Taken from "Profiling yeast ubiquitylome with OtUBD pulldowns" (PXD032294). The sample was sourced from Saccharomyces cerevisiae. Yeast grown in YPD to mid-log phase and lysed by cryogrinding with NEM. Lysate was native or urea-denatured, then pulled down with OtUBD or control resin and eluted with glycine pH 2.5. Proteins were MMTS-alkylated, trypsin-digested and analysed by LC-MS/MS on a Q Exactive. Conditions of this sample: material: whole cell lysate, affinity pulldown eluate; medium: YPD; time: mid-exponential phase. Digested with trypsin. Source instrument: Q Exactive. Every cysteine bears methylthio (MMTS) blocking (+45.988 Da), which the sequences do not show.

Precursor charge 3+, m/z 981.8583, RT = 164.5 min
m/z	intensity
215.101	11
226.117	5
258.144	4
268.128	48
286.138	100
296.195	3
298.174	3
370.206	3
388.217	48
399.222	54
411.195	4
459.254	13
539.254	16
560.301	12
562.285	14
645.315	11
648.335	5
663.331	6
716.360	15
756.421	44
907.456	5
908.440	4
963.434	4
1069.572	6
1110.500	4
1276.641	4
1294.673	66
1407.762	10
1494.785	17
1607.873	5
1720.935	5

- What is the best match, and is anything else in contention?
  1. [Acetyl]-ATALYTANDFILISLPQNAQPVTAPGSK	99%

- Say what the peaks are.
  215.101 [b2+] | 226.117 [internal PQ] | 258.144 [a3+] | 268.128 [b3-H2O+] | 286.138 [b3+] | 298.174 [internal SLP] | 370.206 [y4-H2O+] | 388.217 [y4+] | 399.222 [b4+] | 411.195 [internal PQNA] | 459.254 [y5+] | 539.254 [internal PQNAQ] | 560.301 [y6+] | 562.285 [b5+] | 645.315 [b6-H2O+] | 663.331 [b6+] | 716.360 [b7-H2O+] | 756.421 [y8+] | 963.434 [b9+] | 1110.500 [b10+] | 1294.673 [y13+] | 1407.762 [y14+] | 1494.785 [y15+] | 1607.873 [y16+]

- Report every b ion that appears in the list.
  b2, b3, b4, b5, b6, b9 and b10.

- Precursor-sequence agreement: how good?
  Using the theoretical m/z of 981.8536, one obtains an error of +4.8 ppm.